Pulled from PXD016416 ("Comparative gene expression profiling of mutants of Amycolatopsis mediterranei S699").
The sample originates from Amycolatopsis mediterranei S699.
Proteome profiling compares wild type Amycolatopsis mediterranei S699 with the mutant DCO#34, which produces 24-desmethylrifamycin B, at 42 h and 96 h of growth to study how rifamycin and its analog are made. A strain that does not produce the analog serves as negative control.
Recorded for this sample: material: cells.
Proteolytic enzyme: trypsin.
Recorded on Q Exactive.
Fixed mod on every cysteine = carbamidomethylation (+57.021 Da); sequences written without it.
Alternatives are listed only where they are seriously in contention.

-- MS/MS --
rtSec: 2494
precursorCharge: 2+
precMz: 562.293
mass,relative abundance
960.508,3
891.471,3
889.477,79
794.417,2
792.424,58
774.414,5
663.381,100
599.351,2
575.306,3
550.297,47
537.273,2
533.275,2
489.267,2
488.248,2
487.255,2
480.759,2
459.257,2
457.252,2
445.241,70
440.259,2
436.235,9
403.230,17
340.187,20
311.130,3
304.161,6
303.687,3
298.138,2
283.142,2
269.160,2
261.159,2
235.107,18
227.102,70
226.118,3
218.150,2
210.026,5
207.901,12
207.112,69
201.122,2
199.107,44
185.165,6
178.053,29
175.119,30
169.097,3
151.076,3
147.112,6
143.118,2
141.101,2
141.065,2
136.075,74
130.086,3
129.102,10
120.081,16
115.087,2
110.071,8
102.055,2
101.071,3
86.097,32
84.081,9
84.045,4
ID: YAPELFVER
Assignment confidence: very strong
Theoretical neutral mass: 1122.5710 Da; Protein: adenosine deaminase (RAM_04400, A0A9R0NRL8); Position in protein: 92-100; Taxon: Amycolatopsis mediterranei; Precursor neutral mass: 1122.571 Da; Residues whose order the peaks leave open: none
Annotation:
immonium E-H2O 84.045
immonium L/I 86.097
immonium E 102.055
immonium F 120.081
immonium Y 136.075
internal AP-CO 141.101
internal AP 169.097
y1 175.119
internal PE-CO 199.107
a2 207.112
internal PE 227.102
b2 235.107
internal LF 261.159
internal APE 298.138
y2 304.161
internal PEL 340.187
y3 403.230
y7-H2O^2+ 436.235
y7^2+ 445.241
y8^2+ 480.759
internal PELF 487.255
internal ELFV 489.267
y4-NH3 533.275
y4 550.297
y5 663.381
y6-H2O 774.414
y6 792.424
y7 889.477
y8 960.508